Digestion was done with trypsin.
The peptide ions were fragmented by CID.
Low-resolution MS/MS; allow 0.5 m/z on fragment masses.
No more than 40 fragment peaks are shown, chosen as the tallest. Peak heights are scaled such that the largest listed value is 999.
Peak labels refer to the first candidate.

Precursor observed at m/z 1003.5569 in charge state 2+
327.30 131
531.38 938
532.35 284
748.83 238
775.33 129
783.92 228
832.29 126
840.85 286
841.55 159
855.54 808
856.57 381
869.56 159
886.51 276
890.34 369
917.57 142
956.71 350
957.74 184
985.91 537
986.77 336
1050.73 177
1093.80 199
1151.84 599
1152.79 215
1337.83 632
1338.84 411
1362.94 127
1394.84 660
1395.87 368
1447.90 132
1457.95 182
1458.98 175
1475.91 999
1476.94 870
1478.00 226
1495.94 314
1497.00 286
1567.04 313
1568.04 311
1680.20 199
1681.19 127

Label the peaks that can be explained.
  1475.91 b14
  531.38 y5
  1476.94 b14 iso1
  855.54 y8
  1394.84 y13
  1337.83 y12
  1151.84 b11
  1338.84 y12 iso1
  856.57 y8 iso1
  890.34 y17²⁺
  1395.87 y13 iso1
  956.71 y9
  1495.94 y14
  1567.04 y15
  1568.04 y15 iso1
  1497.00 y14 iso1
  840.85 y16²⁺
  532.35 y5 iso1
  748.83 y14²⁺
  783.92 y15²⁺
  1152.79 b11 iso1
  1093.80 y10
  1680.20 y16
  957.74 y9 iso1
  1457.95 b14-H2O
  1050.73 b10
  1458.98 b14-H2O iso1
  1447.90 a14
  327.30 b3
  1681.19 y16 iso1
  1362.94 b13

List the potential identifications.
1. NLVIATGPFHTPNIPSISK	confident

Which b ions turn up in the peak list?
b3, b10, b11, b13 and b14.

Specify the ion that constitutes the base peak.
The ion b14 accounts for m/z 1475.91: the first 14 residues (NLVIATGPFHTPNI), charge 1+.

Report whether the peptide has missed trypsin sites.
The peptide contains none.